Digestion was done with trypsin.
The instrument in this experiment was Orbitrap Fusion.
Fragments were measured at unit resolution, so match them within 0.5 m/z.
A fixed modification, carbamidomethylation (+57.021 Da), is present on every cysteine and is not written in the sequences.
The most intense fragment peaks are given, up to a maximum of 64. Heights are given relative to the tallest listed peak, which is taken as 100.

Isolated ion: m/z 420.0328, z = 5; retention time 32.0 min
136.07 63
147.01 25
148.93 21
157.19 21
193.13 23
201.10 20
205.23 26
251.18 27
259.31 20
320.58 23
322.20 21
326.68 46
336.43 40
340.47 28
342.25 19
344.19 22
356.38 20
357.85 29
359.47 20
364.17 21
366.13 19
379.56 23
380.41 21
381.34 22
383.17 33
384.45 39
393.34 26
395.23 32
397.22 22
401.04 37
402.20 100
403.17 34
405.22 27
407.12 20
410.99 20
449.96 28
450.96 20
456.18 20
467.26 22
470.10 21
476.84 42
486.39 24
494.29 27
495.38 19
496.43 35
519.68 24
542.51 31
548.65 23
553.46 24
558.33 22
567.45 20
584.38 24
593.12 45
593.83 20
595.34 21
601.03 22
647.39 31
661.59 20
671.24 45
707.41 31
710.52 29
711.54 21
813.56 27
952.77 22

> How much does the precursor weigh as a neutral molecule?
It comes to 2095.128 Da, via (m/z − 1.00728) × 5.

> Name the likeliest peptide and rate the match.
YGTHVVVGVTMGGKDVIHVK
Probability correct: 99%

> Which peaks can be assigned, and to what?
immonium Y = 136.07; y1+ = 147.01; a2+ = 193.13; b3+ = 322.20; y3+ = 383.17; y9++ = 476.84; y4+ = 496.43; y10++ = 542.51; b5+ = 558.33; y11++ = 593.12; y5+ = 595.34; y13++ = 671.24; y6+ = 710.52; b8+ = 813.56; y9+ = 952.77

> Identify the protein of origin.
MACPF domain-containing protein NSL1 (NSL1, Q9SGN6), residues 176 to 195.

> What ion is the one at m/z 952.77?
The identity of the m/z 952.77 peak is y9+: the last 9 residues (GGKDVIHVK), charge 1+.

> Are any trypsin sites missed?
1 found, after K14.